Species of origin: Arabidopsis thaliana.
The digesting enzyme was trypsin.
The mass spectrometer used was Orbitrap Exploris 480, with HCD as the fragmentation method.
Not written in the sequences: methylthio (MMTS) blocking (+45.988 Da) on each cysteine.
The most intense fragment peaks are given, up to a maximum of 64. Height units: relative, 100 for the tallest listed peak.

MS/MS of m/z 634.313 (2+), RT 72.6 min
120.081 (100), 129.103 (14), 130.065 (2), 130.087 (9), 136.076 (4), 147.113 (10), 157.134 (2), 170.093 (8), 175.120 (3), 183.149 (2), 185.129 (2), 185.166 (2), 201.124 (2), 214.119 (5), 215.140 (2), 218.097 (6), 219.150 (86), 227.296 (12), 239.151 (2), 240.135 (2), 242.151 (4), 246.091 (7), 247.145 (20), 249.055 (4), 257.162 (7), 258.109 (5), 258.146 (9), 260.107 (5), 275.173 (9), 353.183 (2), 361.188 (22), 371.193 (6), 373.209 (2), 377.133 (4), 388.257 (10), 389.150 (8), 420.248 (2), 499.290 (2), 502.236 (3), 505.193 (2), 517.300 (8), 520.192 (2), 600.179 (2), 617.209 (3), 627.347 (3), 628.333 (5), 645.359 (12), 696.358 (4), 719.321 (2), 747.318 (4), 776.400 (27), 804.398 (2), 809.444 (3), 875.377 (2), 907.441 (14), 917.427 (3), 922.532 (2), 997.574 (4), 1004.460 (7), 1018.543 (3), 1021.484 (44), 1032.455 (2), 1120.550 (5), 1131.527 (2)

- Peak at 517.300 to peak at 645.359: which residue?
  The gap is 128.059, which matches glutamine (Q), residue mass 128.059.

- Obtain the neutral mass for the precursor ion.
  First m/z − 1.00728, then × 2: 1266.611 Da.

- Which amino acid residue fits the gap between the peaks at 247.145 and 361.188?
  Observed difference: 114.043. Matching residue: asparagine (N). Residue mass: 114.043.

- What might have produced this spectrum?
  FVNMMQEIQK
How sure: high, 99%
Not ruled out: -

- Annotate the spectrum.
  120.081 [immonium F]; 129.103 [y1-H2O]; 130.087 [y1-NH3]; 147.113 [y1]; 214.119 [int VN]; 218.097 [int NM-CO]; 219.150 [a2]; 242.151 [int IQ]; 246.091 [int NM]; 247.145 [b2]; 257.162 [y2-H2O]; 258.109 [int QE]; 258.146 [y2-NH3]; 260.107 [int MQ]; 275.173 [y2]; 353.183 [int QEI-H2O]; 361.188 [b3]; 371.193 [int QEI]; 377.133 [int NMM]; 388.257 [y3]; 389.150 [int MQE]; 499.290 [y4-H2O]; 502.236 [y8-H2O^2]; 505.193 [int NMMQ]; 517.300 [y4]; 520.192 [int MMQE]; 627.347 [y5-H2O]; 628.333 [y5-NH3]; 645.359 [y5]; 776.400 [y6]; 907.441 [y7]; 1004.460 [y8-NH3]; 1021.484 [y8]; 1120.550 [y9]